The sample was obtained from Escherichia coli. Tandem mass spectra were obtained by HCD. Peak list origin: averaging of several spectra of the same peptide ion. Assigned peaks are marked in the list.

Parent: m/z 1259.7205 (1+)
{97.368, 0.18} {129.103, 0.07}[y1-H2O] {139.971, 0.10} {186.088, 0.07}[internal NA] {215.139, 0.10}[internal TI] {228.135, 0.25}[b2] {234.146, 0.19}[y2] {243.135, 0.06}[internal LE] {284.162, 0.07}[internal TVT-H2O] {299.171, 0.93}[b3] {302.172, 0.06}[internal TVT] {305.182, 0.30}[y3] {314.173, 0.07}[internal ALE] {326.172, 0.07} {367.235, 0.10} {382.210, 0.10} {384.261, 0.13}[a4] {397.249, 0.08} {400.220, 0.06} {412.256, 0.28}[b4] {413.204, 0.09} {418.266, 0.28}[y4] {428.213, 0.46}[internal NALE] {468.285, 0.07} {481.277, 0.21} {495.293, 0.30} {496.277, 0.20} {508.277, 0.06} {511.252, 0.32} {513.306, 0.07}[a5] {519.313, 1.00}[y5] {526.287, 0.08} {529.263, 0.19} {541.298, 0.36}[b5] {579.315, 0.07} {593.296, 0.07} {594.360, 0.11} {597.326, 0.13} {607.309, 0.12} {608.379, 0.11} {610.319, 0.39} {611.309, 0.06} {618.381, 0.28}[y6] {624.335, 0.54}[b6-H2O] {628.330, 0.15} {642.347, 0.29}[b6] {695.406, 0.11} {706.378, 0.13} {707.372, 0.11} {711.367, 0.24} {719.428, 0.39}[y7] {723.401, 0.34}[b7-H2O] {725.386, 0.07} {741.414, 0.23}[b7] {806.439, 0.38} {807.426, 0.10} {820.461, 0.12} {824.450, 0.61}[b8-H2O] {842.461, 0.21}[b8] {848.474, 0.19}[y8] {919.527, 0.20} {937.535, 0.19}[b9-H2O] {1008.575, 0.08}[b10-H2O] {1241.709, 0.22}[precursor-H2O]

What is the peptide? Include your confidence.
INALETVTIASK
Probability: 99%

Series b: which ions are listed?
b2, b3, b4, b5, b6, b7 and b8.

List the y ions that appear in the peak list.
y2, y3, y4, y5, y6, y7 and y8.

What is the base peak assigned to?
m/z: 519.313 | Ion: y5 | Description: the last 5 residues (TIASK), charge 1+